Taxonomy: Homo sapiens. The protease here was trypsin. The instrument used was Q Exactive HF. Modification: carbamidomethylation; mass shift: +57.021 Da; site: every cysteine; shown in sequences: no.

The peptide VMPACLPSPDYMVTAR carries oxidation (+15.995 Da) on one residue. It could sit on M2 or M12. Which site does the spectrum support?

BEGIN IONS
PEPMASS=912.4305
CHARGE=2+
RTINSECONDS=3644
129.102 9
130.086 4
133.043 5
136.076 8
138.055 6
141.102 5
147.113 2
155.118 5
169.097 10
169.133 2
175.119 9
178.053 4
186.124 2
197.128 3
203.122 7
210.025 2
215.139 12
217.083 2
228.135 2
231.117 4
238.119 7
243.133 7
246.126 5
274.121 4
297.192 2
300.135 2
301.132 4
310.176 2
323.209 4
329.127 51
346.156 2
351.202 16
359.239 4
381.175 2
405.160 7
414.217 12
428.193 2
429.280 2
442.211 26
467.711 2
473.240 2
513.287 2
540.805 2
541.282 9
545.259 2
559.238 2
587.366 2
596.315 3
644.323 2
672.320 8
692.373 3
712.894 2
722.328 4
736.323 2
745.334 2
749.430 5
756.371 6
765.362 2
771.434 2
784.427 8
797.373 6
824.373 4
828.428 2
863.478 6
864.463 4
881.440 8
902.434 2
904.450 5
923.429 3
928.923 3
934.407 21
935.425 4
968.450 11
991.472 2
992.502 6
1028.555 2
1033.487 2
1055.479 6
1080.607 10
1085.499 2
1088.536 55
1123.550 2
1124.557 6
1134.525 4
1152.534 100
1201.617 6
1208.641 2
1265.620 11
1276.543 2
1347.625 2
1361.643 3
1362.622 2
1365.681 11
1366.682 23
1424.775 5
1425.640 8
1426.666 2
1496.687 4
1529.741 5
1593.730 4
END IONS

The site is M12, and the peptide is written VMPACLPSPDYM[Oxidation]VTAR. The fragment evidence, y8 at 968.450, y10 at 1152.534 and y11 at 1265.620, agrees with M12 but not with M2.

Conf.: 99%
Annotation: immonium C(cam) = 133.043, immonium Y = 136.076, y1 = 175.119, a2 = 203.122, b2 = 231.117, internal-MPA = 300.135, internal-PAC = 329.127, internal-PACL = 442.211, b5 = 559.238, a6 = 644.323, b6 = 672.320, y6-CH4SO = 692.373, y6 = 756.371, y14^2+ = 797.373, y8-CH4SO = 904.450, y8 = 968.450, y9 = 1055.479, y10-CH4SO = 1088.536, y10-H2O = 1134.525, y10 = 1152.534, y11-CH4SO = 1201.617, y11 = 1265.620, y12-CH4SO = 1361.643, y12 = 1425.640, y13 = 1496.687, y14-CH4SO = 1529.741, y14 = 1593.730